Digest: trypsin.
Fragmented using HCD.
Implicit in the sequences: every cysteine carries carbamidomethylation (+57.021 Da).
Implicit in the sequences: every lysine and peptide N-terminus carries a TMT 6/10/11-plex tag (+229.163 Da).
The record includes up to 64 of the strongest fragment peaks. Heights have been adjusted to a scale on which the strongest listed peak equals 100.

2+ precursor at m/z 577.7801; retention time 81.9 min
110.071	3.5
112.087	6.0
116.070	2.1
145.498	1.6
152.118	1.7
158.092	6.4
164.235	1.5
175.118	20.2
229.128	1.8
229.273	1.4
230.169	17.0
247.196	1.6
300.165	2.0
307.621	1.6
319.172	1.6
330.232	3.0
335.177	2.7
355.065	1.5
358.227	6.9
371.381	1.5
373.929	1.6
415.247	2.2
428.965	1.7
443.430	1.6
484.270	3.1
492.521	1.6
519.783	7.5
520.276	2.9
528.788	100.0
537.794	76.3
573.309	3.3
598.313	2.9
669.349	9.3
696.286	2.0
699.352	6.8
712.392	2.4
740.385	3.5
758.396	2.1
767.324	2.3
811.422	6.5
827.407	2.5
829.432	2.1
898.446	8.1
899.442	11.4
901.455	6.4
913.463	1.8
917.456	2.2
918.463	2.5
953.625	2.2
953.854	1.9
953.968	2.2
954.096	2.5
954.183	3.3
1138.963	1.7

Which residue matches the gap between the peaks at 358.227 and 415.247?
The gap amounts to 57.020; the matching residue is glycine (G) at residue mass 57.021.

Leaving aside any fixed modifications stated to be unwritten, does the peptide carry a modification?
Yes, this peptide has phosphorylation on S3.

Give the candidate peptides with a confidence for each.
QGS[+79.9663]GGAAAAR (prob. 99%)

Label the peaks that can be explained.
[(112.087, "imm(R-NH3)"), (158.092, "y1-NH3"), (175.118, "y1"), (229.128, "y2-NH3"), (230.169, "tag ion"), (300.165, "y3-NH3"), (330.232, "a1"), (358.227, "b1"), (415.247, "b2"), (484.270, "b3-H3PO4"), (528.788, "precursor-H3PO4++"), (573.309, "y7"), (598.313, "b5-H3PO4"), (669.349, "b6-H3PO4"), (696.286, "b5"), (699.352, "y9-H3PO4"), (740.385, "b7-H3PO4"), (767.324, "b6"), (811.422, "b8-H3PO4")]

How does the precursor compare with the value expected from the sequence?
Error in ppm: +1.1 (calculated m/z 577.7795).

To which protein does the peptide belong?
microtubule-severing ATPase (CHLRE_16g650151v5, A0A2K3CST1), residues 206 to 215.